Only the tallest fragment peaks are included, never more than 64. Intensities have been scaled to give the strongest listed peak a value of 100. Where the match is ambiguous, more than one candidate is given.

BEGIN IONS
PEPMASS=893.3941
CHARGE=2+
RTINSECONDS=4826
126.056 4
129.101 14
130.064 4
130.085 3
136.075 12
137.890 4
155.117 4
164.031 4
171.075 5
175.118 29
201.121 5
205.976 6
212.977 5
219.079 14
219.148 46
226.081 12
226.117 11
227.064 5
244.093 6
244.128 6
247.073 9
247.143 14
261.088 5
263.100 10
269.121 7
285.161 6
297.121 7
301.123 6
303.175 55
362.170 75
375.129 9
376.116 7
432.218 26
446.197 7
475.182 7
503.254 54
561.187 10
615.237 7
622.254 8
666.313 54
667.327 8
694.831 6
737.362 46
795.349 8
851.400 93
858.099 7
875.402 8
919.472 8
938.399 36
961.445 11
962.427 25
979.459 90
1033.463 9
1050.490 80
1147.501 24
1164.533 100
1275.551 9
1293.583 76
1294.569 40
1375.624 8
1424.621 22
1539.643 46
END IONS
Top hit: VFDMENAQNAYAEQR (0.99)
Error: -2.9 ppm | Matched intensity: 80% | Bonds covered: 13 of 14 | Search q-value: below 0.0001 | Observed mass: 1784.774 Da | Residues whose order the peaks leave open: V1-F2
Annotation: [(136.08, "imm Y"), (175.12, "y_1"), (219.08, "int(DM-CO)"), (219.15, "a_2"), (226.08, "int(EN-H2O)"), (244.09, "int(EN)"), (247.07, "int(DM)"), (247.14, "b_2"), (261.09, "int(ME)"), (263.10, "int(FD)"), (303.18, "y_2"), (362.17, "b_3"), (375.13, "int(MEN)"), (376.12, "int(DME)"), (432.22, "y_3"), (503.25, "y_4"), (622.25, "b_5"), (666.31, "y_5"), (737.36, "y_6"), (851.40, "y_7"), (961.45, "y_8-H2O"), (962.43, "y_8-NH3"), (979.46, "y_8"), (1033.46, "y_9-NH3"), (1050.49, "y_9"), (1147.50, "y_10-NH3"), (1164.53, "y_10"), (1275.55, "y_11-H2O"), (1293.58, "y_11"), (1424.62, "y_12"), (1539.64, "y_13")]

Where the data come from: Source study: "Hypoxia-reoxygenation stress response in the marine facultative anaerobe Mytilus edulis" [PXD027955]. Derived from Mytilus edulis. Conditions of this sample: material: digestive gland mitochondria; extract: phosphoprotein enrichment; treatment: hypoxia-reoxygenation (10 min anoxia, 15 min reoxygenation). The peptides come from proteins digested with trypsin. Instrument used: Q Exactive.